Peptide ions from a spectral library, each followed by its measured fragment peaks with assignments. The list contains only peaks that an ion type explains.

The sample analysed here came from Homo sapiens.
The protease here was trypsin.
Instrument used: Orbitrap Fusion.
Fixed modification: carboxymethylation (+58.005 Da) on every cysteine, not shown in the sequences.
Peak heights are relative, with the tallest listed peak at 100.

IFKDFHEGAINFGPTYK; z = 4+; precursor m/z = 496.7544
110.071	3	immonium H
120.080	100	immonium F
129.102	14	y1-H2O+
130.086	6	y1-NH3+
136.075	8	immonium Y
147.112	10	y1+
233.165	17	a2+
242.150	3	int. GAI
254.642	9	y4++
261.160	7	b2+
292.166	2	y2-H2O+
310.177	13	y2+
411.225	8	y3+
487.741	4	b8++
490.263	4	y4-H2O+
508.278	23	y4+
523.261	26	b9++
565.302	19	y5+
579.803	6	b10++
636.827	14	b11++
712.369	8	y6+
788.409	2	b6+
1045.520	6	b9+
Confidence: 99%